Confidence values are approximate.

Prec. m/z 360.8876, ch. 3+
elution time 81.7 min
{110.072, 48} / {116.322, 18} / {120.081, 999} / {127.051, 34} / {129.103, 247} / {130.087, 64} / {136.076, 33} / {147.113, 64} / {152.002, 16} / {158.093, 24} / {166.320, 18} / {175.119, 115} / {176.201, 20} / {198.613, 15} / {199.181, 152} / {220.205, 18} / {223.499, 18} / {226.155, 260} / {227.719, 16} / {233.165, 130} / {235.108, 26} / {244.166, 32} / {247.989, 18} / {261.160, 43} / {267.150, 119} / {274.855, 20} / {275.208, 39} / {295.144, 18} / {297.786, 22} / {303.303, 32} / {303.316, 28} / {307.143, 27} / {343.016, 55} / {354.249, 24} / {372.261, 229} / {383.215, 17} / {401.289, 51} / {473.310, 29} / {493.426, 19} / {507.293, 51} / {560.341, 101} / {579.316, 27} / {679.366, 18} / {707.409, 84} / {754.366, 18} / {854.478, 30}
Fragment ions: 147.113 y1+ +K, 275.208 y2+ +K, 372.261 y3+ +P, 473.310 y4+ +T, 560.341 y5+ +S, 707.409 y6+ +F, 854.478 y7+ +F, 129.103 y1-H2O+, 130.087 y1-NH3+, 354.249 y3-H2O+, 199.181 a2+, 226.155 internal-PK, 233.165 internal-LF-CO, 235.108 internal-FS, 261.160 internal-LF, 267.150 internal-FF-CO, 295.144 internal-FF, 120.081 F immonium
Proposed sequence: ILFFSTPKK
Estimated confidence: 0.99
Also possible: nothing close
Mods: none
Formula: C54H85N11O12
Calculated monoisotopic mass: 1079.6379 Da
Share of listed intensity explained: 76%
Bond coverage: 7 of 8
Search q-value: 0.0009
Species: Mus musculus
Order not shown by the fragments: none

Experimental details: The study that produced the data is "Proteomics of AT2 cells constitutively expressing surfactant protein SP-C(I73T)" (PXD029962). Organism: Mus musculus. Recorded for this sample: strain: C57BL/6J; material: isolated lung alveolar type 2 cells; genotype: Sftpc I73T knock-in (I73T/CreERT). The peptides result from digestion with trypsin. Instrument: Q Exactive HF, HCD.